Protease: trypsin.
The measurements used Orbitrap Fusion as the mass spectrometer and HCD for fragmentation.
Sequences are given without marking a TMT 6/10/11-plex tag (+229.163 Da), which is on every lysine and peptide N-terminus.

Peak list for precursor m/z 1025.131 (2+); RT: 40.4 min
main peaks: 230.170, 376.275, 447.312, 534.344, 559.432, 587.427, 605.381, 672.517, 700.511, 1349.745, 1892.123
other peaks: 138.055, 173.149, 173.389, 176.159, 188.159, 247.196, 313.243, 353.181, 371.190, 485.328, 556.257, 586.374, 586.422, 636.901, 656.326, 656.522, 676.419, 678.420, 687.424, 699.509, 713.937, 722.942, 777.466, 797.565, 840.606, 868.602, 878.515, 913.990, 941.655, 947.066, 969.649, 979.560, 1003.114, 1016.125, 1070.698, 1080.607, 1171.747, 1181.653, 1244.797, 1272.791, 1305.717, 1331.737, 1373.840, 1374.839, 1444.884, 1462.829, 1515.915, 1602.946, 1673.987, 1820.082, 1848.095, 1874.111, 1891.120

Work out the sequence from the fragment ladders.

Charge 2+ and m/z 1025.131 put the neutral mass of the precursor at 2048.247 Da.

With water plus a proton (19.018) as the starting point, the y ladder from the C-terminus reads:
y1 376.275: +357.257 = K(+229.16)
y2 447.312: +71.037 = A
y3 534.344: +87.032 = S
y4 605.381: +71.037 = A
y5 676.419: +71.038 = A
y6 777.466: +101.047 = T
y7 878.515: +101.049 = T
y8 979.560: +101.045 = T
y9 1080.607: +101.047 = T
y10 1181.653: +101.046 = T
y12 1349.745: +168.092 = maybe A + P; order not shown
y13 1462.829: +113.084 = L/I
Step from the final y ion to the whole peptide (MH+): 586.43 = K(+229.16) with the terminal +229.16

b ions read from the N-terminal end; the starting point is a proton (1.007):
b1 587.427: +586.420 = K(+229.16) with the terminal +229.16
b2 700.511: +113.084 = L/I
b3 797.565: +97.054 = P
b4 868.602: +71.037 = A
b5 969.649: +101.047 = T
b6 1070.698: +101.049 = T
b7 1171.747: +101.049 = T
b8 1272.791: +101.044 = T
b9 1373.840: +101.049 = T
b10 1444.884: +71.044 = A
b11 1515.915: +71.031 = A
b12 1602.946: +87.031 = S
b13 1673.987: +71.041 = A
From the final b ion to the whole peptide (MH+ minus water): 357.26 = K(+229.16)

The matching sequence is KLPATTTTTAASAK, which has a calculated mass of 2048.245 Da. Telling L from I takes more than these masses.

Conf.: near certain
Peak identities:
* 230.170 = intact tag
* 371.190 = internal PATT
* 376.275 = y1
* 447.312 = y2
* 534.344 = y3
* 559.432 = a1
* 586.374 = b7^2
* 587.427 = b1
* 605.381 = y4
* 636.901 = b8^2
* 672.517 = a2
* 676.419 = y5
* 678.420 = b9-H2O^2
* 687.424 = b9^2
* 700.511 = b2
* 713.937 = b10-H2O^2
* 722.942 = b10^2
* 777.466 = y6
* 797.565 = b3
* 840.606 = a4
* 868.602 = b4
* 878.515 = y7
* 941.655 = a5
* 969.649 = b5
* 979.560 = y8
* 1016.125 = parent-H2O^2
* 1070.698 = b6
* 1080.607 = y9
* 1171.747 = b7
* 1181.653 = y10
* 1244.797 = a8
* 1272.791 = b8
* 1331.737 = y12-H2O
* 1349.745 = y12
* 1373.840 = b9
* 1374.839 = b9 isotope
* 1444.884 = b10
* 1462.829 = y13
* 1515.915 = b11
* 1602.946 = b12
* 1673.987 = b13